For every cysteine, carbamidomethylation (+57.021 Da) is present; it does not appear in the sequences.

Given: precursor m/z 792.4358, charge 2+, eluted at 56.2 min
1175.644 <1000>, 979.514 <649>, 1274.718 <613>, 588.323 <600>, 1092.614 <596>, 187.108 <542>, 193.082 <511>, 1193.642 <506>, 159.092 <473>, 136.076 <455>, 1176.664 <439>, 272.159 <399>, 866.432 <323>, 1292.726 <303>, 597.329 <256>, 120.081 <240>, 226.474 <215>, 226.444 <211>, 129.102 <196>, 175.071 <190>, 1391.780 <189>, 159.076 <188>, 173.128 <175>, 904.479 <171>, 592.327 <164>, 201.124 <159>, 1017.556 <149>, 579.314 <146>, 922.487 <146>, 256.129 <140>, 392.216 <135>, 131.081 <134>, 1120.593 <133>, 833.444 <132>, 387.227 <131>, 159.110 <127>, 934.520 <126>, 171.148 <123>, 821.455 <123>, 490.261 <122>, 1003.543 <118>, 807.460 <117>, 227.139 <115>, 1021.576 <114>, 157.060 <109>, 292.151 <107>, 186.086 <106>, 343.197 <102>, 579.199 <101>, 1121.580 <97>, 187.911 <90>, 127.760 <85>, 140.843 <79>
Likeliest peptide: SAIADTVAHLLTVVSS
Match confidence: 0.99
PTMs: none | Intensity explained: 59% | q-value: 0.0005
Labelled peaks:
193.082 y2
292.151 y3
159.076 b2
272.159 b3
343.197 b4
866.432 b9
979.514 b10
490.261 b10++
1092.614 b11
1193.642 b12
597.329 b12++
1292.726 b13
1391.780 b14
175.071 y2-H2O
1175.644 b12-H2O
588.323 b12-H2O++
1274.718 b13-H2O
131.081 a2
173.128 int TV-CO
187.108 int VS
201.124 int TV

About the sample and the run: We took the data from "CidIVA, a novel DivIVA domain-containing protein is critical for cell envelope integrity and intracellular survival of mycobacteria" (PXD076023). Digest: trypsin. The fragmentation method was HCD, and the measurements were made on orbitrap.